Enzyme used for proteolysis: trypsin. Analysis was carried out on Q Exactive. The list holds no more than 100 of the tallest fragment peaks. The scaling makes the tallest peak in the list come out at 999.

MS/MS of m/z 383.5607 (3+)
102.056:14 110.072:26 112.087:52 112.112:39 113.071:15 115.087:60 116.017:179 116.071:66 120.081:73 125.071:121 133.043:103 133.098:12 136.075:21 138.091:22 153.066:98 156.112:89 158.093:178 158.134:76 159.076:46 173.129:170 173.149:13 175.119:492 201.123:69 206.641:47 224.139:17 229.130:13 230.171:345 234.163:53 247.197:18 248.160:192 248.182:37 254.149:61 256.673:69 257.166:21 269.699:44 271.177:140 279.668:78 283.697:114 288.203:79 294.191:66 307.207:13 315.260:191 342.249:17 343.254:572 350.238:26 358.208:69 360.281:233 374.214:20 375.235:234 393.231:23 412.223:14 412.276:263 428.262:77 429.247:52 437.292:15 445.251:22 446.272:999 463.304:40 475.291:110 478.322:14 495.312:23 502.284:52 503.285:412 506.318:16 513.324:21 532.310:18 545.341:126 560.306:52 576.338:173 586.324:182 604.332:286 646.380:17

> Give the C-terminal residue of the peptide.
It is arginine (R).

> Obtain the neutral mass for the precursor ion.
A neutral mass of 1147.660 Da follows from (m/z − 1.00728) × 3.

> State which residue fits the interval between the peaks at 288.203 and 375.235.
The spacing of 87.032 matches serine (S), whose residue mass is 87.032.

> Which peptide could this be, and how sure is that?
(tmt)-LC(cam)TVASLR
Certainty: very strong, 99%

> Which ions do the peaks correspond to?
112.087 imm R-NH3, 133.043 imm C(cam), 158.093 y1-NH3, 159.076 internal AS, 173.129 internal TV-CO, 175.119 y1, 201.123 internal TV, 230.171 cleaved tag, 271.177 y2-NH3, 288.203 y2, 315.260 a1, 343.254 b1, 358.208 y3-NH3, 375.235 y3, 428.262 y4-H2O, 429.247 y4-NH3, 446.272 y4, 475.291 a2, 503.285 b2, 545.341 y5, 576.338 a3, 586.324 b3-H2O, 604.332 b3

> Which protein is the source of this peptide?
Albumin (ALB, P49064), residues 98 to 105.

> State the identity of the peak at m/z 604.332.
It is b3 at m/z 604.332: the first 3 residues (LCT), charge 1+.